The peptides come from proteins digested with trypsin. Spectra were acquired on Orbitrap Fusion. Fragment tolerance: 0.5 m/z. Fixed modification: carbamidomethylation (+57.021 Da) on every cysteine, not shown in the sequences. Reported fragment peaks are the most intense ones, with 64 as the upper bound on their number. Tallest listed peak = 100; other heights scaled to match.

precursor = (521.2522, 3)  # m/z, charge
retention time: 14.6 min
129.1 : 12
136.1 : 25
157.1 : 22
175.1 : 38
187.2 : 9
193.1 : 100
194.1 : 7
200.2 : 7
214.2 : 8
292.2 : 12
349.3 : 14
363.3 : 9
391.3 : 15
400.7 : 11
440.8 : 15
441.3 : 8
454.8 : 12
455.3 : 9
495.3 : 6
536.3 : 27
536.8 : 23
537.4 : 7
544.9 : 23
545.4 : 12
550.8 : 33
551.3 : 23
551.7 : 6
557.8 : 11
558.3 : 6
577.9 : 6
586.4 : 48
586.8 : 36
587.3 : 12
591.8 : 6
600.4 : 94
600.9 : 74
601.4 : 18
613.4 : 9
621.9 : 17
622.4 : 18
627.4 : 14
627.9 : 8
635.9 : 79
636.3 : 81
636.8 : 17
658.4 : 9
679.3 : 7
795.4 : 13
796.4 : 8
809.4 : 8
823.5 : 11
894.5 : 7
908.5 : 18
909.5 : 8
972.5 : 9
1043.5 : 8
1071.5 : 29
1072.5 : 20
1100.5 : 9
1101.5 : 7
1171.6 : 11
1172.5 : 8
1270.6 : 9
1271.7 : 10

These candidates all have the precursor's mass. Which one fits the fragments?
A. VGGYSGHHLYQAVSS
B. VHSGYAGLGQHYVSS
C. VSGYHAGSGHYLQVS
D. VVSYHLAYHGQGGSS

The answer is A, VGGYSGHHLYQAVSS. Compare the matched b and y ions: 14 for A, 6 for B, 4 for C and 3 for D.

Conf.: 99%
Assigned peaks:
m/z 129.1: a2
m/z 136.1: imm Y
m/z 157.1: b2
m/z 175.1: y2-18
m/z 193.1: y2
m/z 214.2: b3
m/z 292.2: y3
m/z 349.3: a4
m/z 363.3: y4
m/z 400.7: b11^3
m/z 454.8: b9^2
m/z 536.3: b10^2
m/z 600.4: b11^2
m/z 635.9: b12^2
m/z 658.4: b7
m/z 795.4: b8
m/z 796.4: b8 M+1
m/z 908.5: b9
m/z 909.5: b9 M+1
m/z 1071.5: b10
m/z 1072.5: b10 M+1
m/z 1270.6: b12